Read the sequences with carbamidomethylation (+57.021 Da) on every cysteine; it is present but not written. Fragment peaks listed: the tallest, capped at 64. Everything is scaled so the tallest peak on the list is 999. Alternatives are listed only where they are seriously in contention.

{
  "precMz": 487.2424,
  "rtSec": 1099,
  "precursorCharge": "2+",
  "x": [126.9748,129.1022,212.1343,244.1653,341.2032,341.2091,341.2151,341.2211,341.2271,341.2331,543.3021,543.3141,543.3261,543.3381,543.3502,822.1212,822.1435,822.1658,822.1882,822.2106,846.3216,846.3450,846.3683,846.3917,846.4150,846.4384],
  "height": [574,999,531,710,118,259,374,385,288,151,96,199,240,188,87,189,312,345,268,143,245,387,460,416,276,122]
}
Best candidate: KCEQSPPK, 0.90
Modifications: only the fixed ones
Chemical formula: C40H68N12O14S
Calculated monoisotopic mass: 972.4699 Da
Backbone bonds with an ion: 2 of 7
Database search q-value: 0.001
Observed mass: 972.470 Da
Matched peaks:
  129.1022 y1-H2O
  244.1653 y2
  341.2211 y3

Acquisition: Species sampled: Drosophila melanogaster. The sample: strain: w1118; material: sperm from seminal vesicles; time: 7 days old; medium: cornmeal medium. enzyme=trypsin. Source instrument: Q Exactive.